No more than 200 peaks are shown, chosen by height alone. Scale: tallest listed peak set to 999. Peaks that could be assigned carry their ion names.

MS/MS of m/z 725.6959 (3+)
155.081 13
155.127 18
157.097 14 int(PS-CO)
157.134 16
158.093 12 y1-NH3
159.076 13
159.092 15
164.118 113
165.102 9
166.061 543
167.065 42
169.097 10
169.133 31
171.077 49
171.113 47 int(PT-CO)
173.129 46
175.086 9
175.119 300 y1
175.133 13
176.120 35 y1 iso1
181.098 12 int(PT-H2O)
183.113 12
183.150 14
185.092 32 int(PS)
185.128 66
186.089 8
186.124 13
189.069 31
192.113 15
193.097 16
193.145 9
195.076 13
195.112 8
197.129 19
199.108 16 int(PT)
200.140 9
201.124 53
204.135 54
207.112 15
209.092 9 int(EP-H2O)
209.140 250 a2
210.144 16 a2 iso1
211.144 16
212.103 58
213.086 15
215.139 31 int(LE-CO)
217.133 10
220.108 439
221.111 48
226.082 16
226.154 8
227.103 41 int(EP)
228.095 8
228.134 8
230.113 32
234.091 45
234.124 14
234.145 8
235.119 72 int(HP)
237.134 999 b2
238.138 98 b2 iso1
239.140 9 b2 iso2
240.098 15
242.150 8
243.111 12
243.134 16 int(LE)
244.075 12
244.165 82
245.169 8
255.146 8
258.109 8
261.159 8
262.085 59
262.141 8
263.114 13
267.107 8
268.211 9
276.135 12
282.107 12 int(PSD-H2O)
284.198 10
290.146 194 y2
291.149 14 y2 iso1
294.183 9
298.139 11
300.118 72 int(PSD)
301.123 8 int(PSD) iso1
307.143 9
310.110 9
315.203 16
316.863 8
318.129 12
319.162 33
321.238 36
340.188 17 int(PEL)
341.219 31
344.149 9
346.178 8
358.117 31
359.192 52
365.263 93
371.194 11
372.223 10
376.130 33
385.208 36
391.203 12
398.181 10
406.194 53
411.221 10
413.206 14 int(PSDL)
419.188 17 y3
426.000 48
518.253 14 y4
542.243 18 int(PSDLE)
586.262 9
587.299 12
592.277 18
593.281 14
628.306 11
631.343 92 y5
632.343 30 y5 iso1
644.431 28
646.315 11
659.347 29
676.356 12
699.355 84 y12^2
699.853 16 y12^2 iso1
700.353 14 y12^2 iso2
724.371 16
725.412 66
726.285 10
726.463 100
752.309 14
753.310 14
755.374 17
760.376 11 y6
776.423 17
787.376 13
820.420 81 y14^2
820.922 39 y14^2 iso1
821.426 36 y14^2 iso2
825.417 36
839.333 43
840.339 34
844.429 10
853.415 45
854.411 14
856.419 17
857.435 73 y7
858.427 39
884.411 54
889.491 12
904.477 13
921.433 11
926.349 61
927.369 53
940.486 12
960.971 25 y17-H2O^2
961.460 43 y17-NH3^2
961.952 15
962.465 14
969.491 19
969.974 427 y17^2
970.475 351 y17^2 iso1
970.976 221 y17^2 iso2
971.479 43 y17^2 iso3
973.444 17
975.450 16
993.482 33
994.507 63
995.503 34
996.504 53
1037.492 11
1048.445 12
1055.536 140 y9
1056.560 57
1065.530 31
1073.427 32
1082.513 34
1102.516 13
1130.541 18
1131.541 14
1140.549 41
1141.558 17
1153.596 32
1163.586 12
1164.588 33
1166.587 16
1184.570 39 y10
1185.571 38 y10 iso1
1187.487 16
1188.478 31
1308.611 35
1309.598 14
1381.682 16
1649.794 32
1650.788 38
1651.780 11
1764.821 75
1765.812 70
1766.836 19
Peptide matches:
* VHPSDLEGREPTPELVEDR, 99%
Mods: none
Elemental formula: C92H147N27O34
Cleavages seen: 12 of 18
Species: Homo sapiens
Order not shown by the fragments: V1-H2, P3-D5, L6-E7, G8-R9, P11-T12

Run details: In terms of species, the sample is from Homo sapiens. The protein sample was treated with trypsin for digestion. Fragmentation was done with HCD.